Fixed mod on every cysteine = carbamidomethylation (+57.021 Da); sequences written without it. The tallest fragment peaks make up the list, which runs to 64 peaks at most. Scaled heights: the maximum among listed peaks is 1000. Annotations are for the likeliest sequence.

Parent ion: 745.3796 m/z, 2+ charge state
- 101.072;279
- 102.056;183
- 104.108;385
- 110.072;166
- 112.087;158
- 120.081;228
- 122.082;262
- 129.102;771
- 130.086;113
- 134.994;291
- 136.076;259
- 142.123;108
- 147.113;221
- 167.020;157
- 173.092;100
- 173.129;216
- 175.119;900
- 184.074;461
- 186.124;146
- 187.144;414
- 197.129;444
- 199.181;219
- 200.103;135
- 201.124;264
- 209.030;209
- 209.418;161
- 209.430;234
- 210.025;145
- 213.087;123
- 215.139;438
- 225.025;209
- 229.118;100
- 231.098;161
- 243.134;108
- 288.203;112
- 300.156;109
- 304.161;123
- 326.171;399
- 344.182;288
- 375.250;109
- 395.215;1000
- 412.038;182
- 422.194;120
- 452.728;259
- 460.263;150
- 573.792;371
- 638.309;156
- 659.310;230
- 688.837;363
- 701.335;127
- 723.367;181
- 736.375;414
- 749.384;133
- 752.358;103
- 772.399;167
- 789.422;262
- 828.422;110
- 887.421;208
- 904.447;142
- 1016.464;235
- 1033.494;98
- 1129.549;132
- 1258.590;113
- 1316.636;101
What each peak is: 175.119 -> y1, 304.161 -> y2, 460.263 -> y3, 789.422 -> y6, 395.215 -> y6(2+), 904.447 -> y7, 452.728 -> y7(2+), 1033.494 -> y8, 573.792 -> y9(2+), 638.309 -> y10(2+), 688.837 -> y11(2+), 215.139 -> b2, 344.182 -> b3, 701.335 -> b6, 659.310 -> y5-NH3, 772.399 -> y6-NH3, 887.421 -> y7-NH3, 1016.464 -> y8-NH3, 1129.549 -> y9-NH3, 1258.590 -> y10-NH3, 197.129 -> b2-H2O, 326.171 -> b3-H2O, 187.144 -> a2, 736.375 -> precursor-H2O(2+), 173.129 -> int IS-CO, 201.124 -> int IS, 213.087 -> int TE-H2O, 229.118 -> int DI, 231.098 -> int TE, 243.134 -> int EL, 102.056 -> Imm-E, 112.087 -> Imm-R-NH3
Interpretation: ITELEDISERER (prob. 99%)
Calculated mass: 1488.7420 Da; Matched intensity: 57%; Bond coverage: 9 of 11; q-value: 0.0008; Order not fixed by the main ion series: I7-E9

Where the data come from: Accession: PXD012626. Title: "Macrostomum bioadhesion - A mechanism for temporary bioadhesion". This sample is of Macrostomum lignano origin. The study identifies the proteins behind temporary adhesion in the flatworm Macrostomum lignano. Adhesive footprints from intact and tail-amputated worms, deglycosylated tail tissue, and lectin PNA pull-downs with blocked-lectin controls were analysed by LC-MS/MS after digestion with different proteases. Recorded for this sample: strain: DV1. The proteins underwent trypsin digestion. The fragmentation method was HCD, and the measurements were made on Q Exactive.